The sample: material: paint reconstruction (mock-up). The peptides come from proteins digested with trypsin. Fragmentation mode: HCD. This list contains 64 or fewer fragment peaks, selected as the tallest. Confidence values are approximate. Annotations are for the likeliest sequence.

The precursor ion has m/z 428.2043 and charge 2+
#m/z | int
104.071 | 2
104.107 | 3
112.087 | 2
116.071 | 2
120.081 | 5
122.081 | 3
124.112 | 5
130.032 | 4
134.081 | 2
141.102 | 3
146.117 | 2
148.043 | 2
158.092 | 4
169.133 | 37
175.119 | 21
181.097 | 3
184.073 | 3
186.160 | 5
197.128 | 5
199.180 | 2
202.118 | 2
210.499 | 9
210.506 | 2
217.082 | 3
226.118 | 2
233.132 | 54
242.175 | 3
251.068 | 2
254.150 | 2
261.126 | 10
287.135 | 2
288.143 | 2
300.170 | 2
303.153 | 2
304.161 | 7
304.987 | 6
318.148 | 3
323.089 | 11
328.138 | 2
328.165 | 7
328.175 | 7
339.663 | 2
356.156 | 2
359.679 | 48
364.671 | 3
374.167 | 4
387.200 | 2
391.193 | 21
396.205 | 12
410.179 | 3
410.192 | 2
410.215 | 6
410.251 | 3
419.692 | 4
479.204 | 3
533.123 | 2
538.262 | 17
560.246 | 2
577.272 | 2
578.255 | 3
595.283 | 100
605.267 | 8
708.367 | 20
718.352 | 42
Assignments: imm(R-NH3) at 112.09, imm(F) at 120.08, y1-NH3 at 158.09, y1 at 175.12, b2-CH4SO at 197.13, SE internal at 217.08, a2 at 233.13, b3-CH4SO at 254.15, b2 at 261.13, y2-NH3 at 287.14, y2 at 304.16, b3 at 318.15, y3-NH3 at 374.17, y3 at 391.19, precursor-CH4SO 2+ at 396.21, precursor-NH3 2+ at 419.69, y4 at 538.26, y5-H2O at 577.27, y5-NH3 at 578.26, y5 at 595.28, y6 at 708.37
Candidate: M[Oxidation]LGFSER
ID confidence: 0.99
Modifications: oxidation on M1
Calculated monoisotopic mass: 854.3956 Da
Error: -1.9 ppm
Bonds covered: 6 of 6
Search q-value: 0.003
Precursor neutral mass: 854.394 Da
Termini: one end was not made by the enzyme
Order taken from the database: none